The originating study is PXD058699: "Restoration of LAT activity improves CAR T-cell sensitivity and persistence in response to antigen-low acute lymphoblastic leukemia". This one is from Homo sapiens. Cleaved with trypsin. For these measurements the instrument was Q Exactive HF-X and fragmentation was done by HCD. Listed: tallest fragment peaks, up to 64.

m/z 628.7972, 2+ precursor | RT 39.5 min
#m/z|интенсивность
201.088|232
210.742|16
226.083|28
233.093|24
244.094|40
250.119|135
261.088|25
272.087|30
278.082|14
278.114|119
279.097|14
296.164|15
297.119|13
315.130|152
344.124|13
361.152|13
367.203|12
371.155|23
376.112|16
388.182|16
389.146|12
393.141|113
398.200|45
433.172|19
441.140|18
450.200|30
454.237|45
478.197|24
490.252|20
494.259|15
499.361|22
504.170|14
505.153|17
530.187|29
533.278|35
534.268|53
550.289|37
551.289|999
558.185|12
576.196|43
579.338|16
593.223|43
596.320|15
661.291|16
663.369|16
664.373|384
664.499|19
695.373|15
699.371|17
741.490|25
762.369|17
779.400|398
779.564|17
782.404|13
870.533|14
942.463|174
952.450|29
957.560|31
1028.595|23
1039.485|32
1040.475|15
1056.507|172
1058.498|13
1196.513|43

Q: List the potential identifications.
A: AENYDIPSADR(+6) 0.99

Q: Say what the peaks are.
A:
551.289	y(5)
779.400	y(7)
664.373	y(6)
201.088	b(2)
942.463	y(8)
1056.507	y(9)
315.130	b(3)
250.119	int. NY-CO
278.114	int. NY
393.141	int. NYD
454.237	y(4)
593.223	b(5)
576.196	b(5)-NH3
244.094	int. EN
533.278	y(5)-H2O
1039.485	y(9)-NH3
450.200	a(4)
226.083	int. EN-H2O
478.197	b(4)
371.155	int. PSAD
762.369	y(7)-NH3
296.164	y(2)
279.097	int. YD
297.119	b(3)-H2O
367.203	y(3)

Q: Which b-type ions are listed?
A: b2, b3, b4 and b5.